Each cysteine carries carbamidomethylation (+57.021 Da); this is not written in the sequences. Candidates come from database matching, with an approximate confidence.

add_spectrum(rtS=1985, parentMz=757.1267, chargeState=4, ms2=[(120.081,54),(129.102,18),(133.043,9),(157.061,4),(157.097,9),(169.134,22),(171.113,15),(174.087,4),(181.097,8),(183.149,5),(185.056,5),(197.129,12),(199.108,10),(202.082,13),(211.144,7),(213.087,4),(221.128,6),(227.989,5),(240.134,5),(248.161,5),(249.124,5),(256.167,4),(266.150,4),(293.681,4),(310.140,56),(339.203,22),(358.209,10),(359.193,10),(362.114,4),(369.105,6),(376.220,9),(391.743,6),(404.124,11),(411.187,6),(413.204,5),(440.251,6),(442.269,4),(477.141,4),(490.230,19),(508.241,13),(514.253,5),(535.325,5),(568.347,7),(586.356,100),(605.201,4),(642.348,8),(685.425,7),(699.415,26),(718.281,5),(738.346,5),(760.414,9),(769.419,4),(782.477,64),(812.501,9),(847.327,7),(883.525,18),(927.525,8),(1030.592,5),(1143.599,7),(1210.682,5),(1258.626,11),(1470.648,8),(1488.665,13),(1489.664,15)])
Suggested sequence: SNCDQLEKPSVETPPDPTFTPVPIQTK [99%]
PTMs: only the fixed ones; Theoretical neutral mass: 3024.4750 Da; Mass error: +0.9 ppm; Bonds covered: 14 of 26; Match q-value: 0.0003; Neutral mass: 3024.478 Da; Order taken from the database: S1-N2, K8-T13, P14-T18, P23-I24, T26-K27
Fragment assignments: y2 248.161, y3 376.220, y5 586.356, y5²⁺ 293.681, y6 685.425, y7 782.477, y7²⁺ 391.743, y8 883.525, y8²⁺ 442.269, y9 1030.592, y14²⁺ 769.419, b2 202.082, b3 362.114, b4 477.141, b5 605.201, b6 718.281, b7 847.327, b13 1488.665, y1-H2O 129.102, y3-H2O 358.209, y3-NH3 359.193, y5-H2O 568.347, y11-H2O 1210.682, y14-H2O²⁺ 760.414, b2-NH3 185.056, b13-H2O 1470.648, a2 174.087, int(PV-CO) 169.134, int(TP-CO) 171.113, int(TP-H2O) 181.097, int(PI-CO) 183.149, int(PV) 197.129, int(TP) 199.108, int(PI) 211.144, int(PD) 213.087, int(TF-CO) 221.128, int(TF) 249.124, int(PPD) 310.140, int(PIQ) 339.203, int(CDQ) 404.124, int(TPPD) 411.187, int(PSVE) 413.204, int(PIQT) 440.251, int(PPDPT) 508.241, int(PSVET) 514.253, int(PVPIQ) 535.325, F immonium 120.081, C(cam) immonium 133.043, b13+i 1489.664

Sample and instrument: Enzyme used for proteolysis: trypsin. Instrument used: Q Exactive.